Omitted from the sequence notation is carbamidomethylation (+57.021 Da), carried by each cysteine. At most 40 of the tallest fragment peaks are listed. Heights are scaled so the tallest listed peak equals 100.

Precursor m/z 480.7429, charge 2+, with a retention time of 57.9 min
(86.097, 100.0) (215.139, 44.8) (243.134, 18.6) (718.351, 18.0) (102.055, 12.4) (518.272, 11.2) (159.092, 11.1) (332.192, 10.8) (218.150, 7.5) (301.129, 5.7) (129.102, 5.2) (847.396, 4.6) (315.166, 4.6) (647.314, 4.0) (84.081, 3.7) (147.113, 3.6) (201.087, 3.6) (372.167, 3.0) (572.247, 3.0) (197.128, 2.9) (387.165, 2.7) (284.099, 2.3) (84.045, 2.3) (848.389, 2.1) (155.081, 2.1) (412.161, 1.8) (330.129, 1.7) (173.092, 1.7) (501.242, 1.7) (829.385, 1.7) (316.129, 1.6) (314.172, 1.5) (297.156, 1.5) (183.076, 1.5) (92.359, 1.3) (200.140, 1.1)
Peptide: LEAEWNAK (very high)
Molecular formula: C43H65N11O14 | Calculated mass: 959.4712 Da | Bonds covered: 7 of 7 | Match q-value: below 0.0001 | Precursor neutral mass: 959.471 Da
Marked peaks: [(147.113, "y1 +K"), (218.150, "y2 +A"), (332.192, "y3 +N"), (518.272, "y4 +W"), (647.314, "y5 +E"), (718.351, "y6 +A"), (847.396, "y7 +E"), (243.134, "b2 +LE"), (314.172, "b3 +A"), (129.102, "y1-H2O"), (200.140, "y2-H2O"), (315.166, "y3-NH3"), (501.242, "y4-NH3"), (829.385, "y7-H2O"), (215.139, "a2"), (173.092, "int. EA-CO"), (183.076, "int. EA-H2O"), (201.087, "int. EA"), (301.129, "int. WN"), (316.129, "int. EW"), (330.129, "int. EAE"), (372.167, "int. WNA"), (387.165, "int. AEW"), (84.045, "immonium E-H2O"), (84.081, "immonium K-NH3"), (86.097, "immonium L/I"), (102.055, "immonium E"), (159.092, "immonium W")]

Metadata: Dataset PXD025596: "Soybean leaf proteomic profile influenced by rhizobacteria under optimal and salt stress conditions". Organism of origin: Glycine max. Sample details: material: leaf; setting: growth chamber, vermiculite; time: 28 days after planting. The sample was digested using trypsin. Note that the instrument was Q Exactive HF.